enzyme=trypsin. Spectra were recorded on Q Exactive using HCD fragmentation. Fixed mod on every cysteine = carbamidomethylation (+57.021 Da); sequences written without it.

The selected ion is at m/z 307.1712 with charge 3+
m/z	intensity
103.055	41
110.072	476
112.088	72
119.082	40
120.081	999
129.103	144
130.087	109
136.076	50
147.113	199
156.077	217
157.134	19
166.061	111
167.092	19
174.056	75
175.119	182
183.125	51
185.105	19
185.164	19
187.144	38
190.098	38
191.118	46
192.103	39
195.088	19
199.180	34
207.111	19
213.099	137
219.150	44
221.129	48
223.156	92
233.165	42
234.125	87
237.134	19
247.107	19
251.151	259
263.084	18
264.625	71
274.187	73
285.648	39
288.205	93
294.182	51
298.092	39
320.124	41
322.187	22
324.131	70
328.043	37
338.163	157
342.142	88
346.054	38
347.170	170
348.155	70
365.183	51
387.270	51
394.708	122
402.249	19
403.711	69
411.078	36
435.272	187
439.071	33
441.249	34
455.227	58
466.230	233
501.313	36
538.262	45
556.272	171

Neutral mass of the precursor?
The expression (m/z − 1.00728) × 3 evaluates to 918.492 Da.

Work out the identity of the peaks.
110.072 H immonium
156.077 y(1)
195.088 y(2)-H2O
199.180 a(2)
213.099 y(2)
324.131 y(3)-H2O
338.163 y(6)-H2O++
342.142 y(3)
347.170 y(6)++
394.708 y(7)-H2O++
403.711 y(7)++
455.227 y(4)
538.262 y(5)-H2O
556.272 y(5)

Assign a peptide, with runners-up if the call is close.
{"LLHTLEGH": "99%"}

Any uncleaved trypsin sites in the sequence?
No site was missed.

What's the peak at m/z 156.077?
Ion: y(1). m/z: 156.077. Corresponds to the last residue (H), charge 1+.

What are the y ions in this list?
y1, y2, y3, y4, y5, y6 and y7.